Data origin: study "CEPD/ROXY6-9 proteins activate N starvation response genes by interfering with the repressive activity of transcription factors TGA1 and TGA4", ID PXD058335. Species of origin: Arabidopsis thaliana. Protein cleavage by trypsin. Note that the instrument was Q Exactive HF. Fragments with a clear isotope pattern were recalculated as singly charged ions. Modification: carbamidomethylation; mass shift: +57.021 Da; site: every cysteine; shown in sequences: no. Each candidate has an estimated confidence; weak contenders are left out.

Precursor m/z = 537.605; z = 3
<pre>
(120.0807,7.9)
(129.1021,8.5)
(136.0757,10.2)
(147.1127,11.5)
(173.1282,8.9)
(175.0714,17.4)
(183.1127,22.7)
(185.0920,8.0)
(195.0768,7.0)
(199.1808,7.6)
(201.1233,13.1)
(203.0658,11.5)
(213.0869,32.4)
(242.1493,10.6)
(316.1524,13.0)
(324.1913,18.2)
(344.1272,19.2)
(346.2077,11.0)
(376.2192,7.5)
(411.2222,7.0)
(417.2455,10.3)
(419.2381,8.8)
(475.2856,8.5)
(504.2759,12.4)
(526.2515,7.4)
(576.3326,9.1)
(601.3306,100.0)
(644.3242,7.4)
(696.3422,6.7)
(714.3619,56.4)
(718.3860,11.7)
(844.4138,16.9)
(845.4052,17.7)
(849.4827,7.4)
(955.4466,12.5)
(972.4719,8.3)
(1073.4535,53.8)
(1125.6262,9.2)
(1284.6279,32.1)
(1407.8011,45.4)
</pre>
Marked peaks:
- 147.11: y1
- 346.21: y3
- 417.25: y4
- 504.28: y5
- 601.33: y6
- 844.41: y8
- 972.47: y9
- 324.19: b3
- 411.22: b4
- 526.25: b5
- 129.10: y1-18
- 955.45: y9-17
- 183.11: a2
- 316.15: int LSD
Peptide: (pyro)-QVLSDLQENPSAAQK
Confidence in the match: 0.99
Modified residues: cyclisation to pyroglutamate on the N-terminus; Intensity explained: 37%; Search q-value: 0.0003; Precursor neutral mass: 1609.793 Da